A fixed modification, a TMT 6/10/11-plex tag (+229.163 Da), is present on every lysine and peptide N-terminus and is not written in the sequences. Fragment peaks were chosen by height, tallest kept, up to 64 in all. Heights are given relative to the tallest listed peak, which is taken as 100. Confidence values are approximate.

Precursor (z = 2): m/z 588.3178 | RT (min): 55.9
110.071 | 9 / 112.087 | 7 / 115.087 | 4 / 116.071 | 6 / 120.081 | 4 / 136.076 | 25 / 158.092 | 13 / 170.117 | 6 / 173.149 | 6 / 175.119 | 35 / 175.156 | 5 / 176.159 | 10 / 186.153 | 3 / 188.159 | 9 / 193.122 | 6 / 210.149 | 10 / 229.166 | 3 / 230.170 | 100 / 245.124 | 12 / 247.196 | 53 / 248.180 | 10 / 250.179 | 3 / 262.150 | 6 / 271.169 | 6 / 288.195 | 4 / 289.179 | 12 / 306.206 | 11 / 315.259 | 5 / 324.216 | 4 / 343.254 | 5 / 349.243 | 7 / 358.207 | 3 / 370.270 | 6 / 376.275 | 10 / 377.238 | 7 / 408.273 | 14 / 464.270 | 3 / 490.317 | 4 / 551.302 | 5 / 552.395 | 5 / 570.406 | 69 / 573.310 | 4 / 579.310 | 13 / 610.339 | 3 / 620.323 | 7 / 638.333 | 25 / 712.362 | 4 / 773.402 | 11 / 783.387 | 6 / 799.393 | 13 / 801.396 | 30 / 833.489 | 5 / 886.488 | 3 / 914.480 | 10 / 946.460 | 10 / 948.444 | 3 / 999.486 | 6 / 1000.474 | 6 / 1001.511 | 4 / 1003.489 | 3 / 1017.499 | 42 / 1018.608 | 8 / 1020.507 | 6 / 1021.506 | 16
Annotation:
ion	m/z
y1	175.119
y2	262.150
y6	712.362
y7	799.393
b1	377.238
b2	464.270
b3	551.302
b4	638.333
b5	801.396
b6	914.480
b7	1001.511
y1-NH3	158.092
y2-NH3	245.124
y3-NH3	358.207
b4-H2O	620.323
b5-H2O	783.387
a1	349.243
a4	610.339
a5	773.402
a6	886.488
prec-H2O++	579.310
imm. R-NH3	112.087
imm. F	120.081
imm. Y	136.076
cleaved tag	230.170
Proposed sequence: FSSSYLSR
ID confidence: confident, 99%
Alternative assignments: none found
Elemental formula: C50[13C]4H83N12[15N]O16
Explained intensity: 47%
Cleavages seen: 7 of 7
Protein's organism: Homo sapiens

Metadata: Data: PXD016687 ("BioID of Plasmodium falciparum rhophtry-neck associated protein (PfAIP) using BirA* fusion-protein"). Organism: Plasmodium falciparum. Schizont-stage infected erythrocytes purified, lysed; streptavidin pull-down of biotinylated proteins, on-bead trypsin digestion, TMT6plex labelling and pooling; nanoLC C18 (HSS T3), Q Exactive Plus, positive DDA. The enzyme used for digestion was trypsin.